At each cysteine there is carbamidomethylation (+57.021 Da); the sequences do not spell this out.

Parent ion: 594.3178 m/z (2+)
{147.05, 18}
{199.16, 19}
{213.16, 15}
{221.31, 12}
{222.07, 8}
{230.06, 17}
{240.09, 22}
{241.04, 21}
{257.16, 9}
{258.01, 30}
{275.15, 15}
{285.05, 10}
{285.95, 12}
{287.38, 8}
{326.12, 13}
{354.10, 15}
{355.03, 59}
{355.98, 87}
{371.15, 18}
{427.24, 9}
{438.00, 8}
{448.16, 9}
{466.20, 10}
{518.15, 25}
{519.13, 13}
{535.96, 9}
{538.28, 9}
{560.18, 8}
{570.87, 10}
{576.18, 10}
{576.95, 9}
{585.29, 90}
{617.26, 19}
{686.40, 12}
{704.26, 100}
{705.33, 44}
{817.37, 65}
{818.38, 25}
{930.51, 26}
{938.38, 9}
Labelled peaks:
* 147.05 = y1 +K
* 275.15 = y2 +Q
* 518.15 = y4 +NE
* 617.26 = y5 +V
* 704.26 = y6 +S
* 817.37 = y7 +I
* 930.51 = y8 +I
* 258.01 = b2 +QE
* 371.15 = b3 +I
* 257.16 = y2-H2O
* 240.09 = b2-H2O
* 354.10 = b3-NH3
* 466.20 = b4-H2O
* 230.06 = a2
* 585.29 = precursor-H2O²⁺
* 705.33 = y6+i
* 818.38 = y7+i
Matches:
1. QEIISVNEQK, probability 99%
Modifications: none; Formula: C50H86N14O19; Precursor mass error: +1.4 ppm; Matched intensity: 59%; Cleavages seen: 7 of 9; Source protein: Membrane fusion protein (HMPREF0389_01069, D6GQU4); Residues: 169-178; Taxon: Filifactor alocis; Precursor neutral mass: 1186.621 Da

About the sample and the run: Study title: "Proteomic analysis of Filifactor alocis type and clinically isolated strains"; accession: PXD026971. This sample is of Filifactor alocis origin. Sample conditions: material: cells; medium: fastidious anaerobe agar; time: 3 days; extract: tryptic digest (PreOmics iST). The digest was prepared with trypsin. MS instrument: Orbitrap Fusion | fragmentation: HCD. Fragment tolerance: 0.5 m/z.